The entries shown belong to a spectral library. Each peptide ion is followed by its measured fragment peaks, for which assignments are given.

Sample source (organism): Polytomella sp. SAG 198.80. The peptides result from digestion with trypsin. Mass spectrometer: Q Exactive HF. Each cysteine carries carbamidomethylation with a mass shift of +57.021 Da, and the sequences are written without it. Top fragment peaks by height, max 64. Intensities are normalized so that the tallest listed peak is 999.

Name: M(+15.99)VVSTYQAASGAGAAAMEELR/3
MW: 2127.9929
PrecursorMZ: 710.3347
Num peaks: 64
120.08 36
136.08 49 Imm-Y
175.12 52 y(1)+
201.12 27
219.12 46 a(2)+
247.11 55 b(2)+
271.15 53
288.20 58 y(2)+
346.18 96 b(3)+
349.16 27
401.16 30
413.19 142
448.71 184
472.26 121
484.23 72
498.24 37
516.25 75 b(5)-H2O+
534.25 61 b(5)+
546.28 101 y(4)+
547.75 27
585.35 51
588.31 35
623.29 209
654.45 75
661.30 29
664.31 35
672.81 44
677.33 261 y(5)+
679.31 80 b(6)-H2O+
687.37 58
693.37 61
697.32 62 b(6)+
701.34 53
731.33 29 y(6)-NH3+
735.38 180
748.36 567 y(6)+
753.50 39
781.37 31
784.43 47
787.41 30
796.50 48
802.40 77
804.37 47
819.40 726 y(7)+
825.38 140 b(7)+
834.44 58
848.43 45
850.43 145
853.52 247
890.43 239 y(8)+
896.41 124 b(8)+
921.48 268
931.43 54
947.46 999 y(9)+
949.45 159 b(9)-H2O+
963.51 86
965.58 467
1018.48 216 y(10)+
1037.63 88
1075.52 537 y(11)+
1108.66 125
1162.55 571 y(12)+
1233.58 179 y(13)+
1304.62 194 y(14)+
Reliability: 0.99

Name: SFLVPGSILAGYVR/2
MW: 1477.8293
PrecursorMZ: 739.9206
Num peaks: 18
120.08 16 Imm-F
136.08 11 Imm-Y
175.12 13 y(1)+
207.11 17 a(2)+
235.11 60 b(2)+
348.19 64 b(3)+
444.28 11
536.31 17
565.31 19 y(5)+
579.34 10
678.39 27 y(6)+
706.42 13
815.46 22
875.50 133
894.47 42
935.52 46 y(9)+
961.54 81
1032.58 999 y(10)+
Reliability: 0.99